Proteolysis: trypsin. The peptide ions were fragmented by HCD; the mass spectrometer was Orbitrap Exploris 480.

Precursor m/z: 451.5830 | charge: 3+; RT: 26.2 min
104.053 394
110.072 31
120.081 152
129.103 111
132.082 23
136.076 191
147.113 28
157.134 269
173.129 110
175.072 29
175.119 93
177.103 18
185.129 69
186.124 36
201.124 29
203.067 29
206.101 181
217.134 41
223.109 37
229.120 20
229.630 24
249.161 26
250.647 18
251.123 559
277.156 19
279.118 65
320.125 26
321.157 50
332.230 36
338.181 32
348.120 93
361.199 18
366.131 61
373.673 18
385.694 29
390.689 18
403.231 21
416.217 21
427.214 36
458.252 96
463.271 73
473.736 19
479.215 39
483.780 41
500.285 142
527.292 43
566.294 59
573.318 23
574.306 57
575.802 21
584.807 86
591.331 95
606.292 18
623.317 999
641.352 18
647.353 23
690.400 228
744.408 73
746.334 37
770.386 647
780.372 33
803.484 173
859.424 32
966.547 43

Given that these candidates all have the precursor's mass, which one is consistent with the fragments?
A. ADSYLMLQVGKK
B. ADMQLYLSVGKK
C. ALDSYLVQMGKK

Answer: C (ALDSYLVQMGKK). Matches (b and y ions) = 4 for A, 3 for B and 12 for C.

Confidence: secure, 99%
Annotated peaks:
ion	m/z
immonium M	104.053
a2	157.134
y6	690.400
immonium Y	136.076
y7	803.484
y1-H2O	129.103
y5	591.331
int. DSY-H2O	348.120
y10++	584.807
y4	463.271
b2	185.129
int. DSY	366.131
y5-NH3	574.306
y8	966.547
y9++	527.292
y8++	483.780
int. LDSY	479.215
y3	332.230
y1	147.113
y10-H2O++	575.802
y11++	641.352